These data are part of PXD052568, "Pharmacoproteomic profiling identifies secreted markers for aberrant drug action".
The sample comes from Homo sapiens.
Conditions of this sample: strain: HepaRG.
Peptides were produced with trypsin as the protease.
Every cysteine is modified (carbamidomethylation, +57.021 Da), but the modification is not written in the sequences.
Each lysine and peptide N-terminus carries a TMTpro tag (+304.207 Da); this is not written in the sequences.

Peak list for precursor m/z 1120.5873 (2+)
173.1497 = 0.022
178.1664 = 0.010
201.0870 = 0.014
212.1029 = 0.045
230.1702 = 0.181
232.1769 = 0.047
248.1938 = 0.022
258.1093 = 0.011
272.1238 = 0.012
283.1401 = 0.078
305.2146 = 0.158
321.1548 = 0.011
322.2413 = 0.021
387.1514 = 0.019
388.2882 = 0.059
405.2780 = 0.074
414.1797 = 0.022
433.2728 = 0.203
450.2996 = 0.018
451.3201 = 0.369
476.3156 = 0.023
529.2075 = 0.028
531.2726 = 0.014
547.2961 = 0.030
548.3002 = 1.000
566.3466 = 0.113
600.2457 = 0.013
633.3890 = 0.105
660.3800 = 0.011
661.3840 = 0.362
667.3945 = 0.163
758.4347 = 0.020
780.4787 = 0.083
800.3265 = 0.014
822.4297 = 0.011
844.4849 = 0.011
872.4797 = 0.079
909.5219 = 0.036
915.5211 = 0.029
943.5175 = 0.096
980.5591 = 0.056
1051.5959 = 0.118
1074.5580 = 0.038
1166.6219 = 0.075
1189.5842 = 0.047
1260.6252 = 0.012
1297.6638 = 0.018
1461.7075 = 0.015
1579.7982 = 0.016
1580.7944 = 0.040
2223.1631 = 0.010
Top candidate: QDLPNAMN[+0.9840]AAEITDK (prob. 0.99)
PTMs: deamidation on N8
Formula: C83[13C]14H160N20[15N]4O33S
Calculated mass: 2239.1651 Da
Bond coverage: 14 of 14
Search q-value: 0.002
Annotation:
173.1497 = 0.022 ?
178.1664 = 0.010 ?
201.0870 = 0.014 int(AE)
212.1029 = 0.045 int(PN)
230.1702 = 0.181 ?
232.1769 = 0.047 ?
248.1938 = 0.022 ?
258.1093 = 0.011 int(N[+0.9840]AA)
272.1238 = 0.012 int(AAE)
283.1401 = 0.078 int(PNA)
305.2146 = 0.158 tag ion
321.1548 = 0.011 ?
322.2413 = 0.021 ?
387.1514 = 0.019 int(N[+0.9840]AAE)
388.2882 = 0.059 ?
405.2780 = 0.074 a1
414.1797 = 0.022 int(PNAM)
433.2728 = 0.203 b1
450.2996 = 0.018 ?
451.3201 = 0.369 y1
476.3156 = 0.023 ?
529.2075 = 0.028 int(PNAMN[+0.9840])
531.2726 = 0.014 b2-NH3
547.2961 = 0.030 ?
548.3002 = 1.000 b2
566.3466 = 0.113 y2
600.2457 = 0.013 int(PNAMN[+0.9840]A)
633.3890 = 0.105 a3
660.3800 = 0.011 ?
661.3840 = 0.362 b3
667.3945 = 0.163 y3
758.4347 = 0.020 b4
780.4787 = 0.083 y4
800.3265 = 0.014 ?
822.4297 = 0.011 ?
844.4849 = 0.011 a5
872.4797 = 0.079 b5
909.5219 = 0.036 y5
915.5211 = 0.029 a6
943.5175 = 0.096 b6
980.5591 = 0.056 y6
1051.5959 = 0.118 y7
1074.5580 = 0.038 b7
1166.6219 = 0.075 y8
1189.5842 = 0.047 b8
1260.6252 = 0.012 b9
1297.6638 = 0.018 y9
1461.7075 = 0.015 ?
1579.7982 = 0.016 y12
1580.7944 = 0.040 ?
2223.1631 = 0.010 ?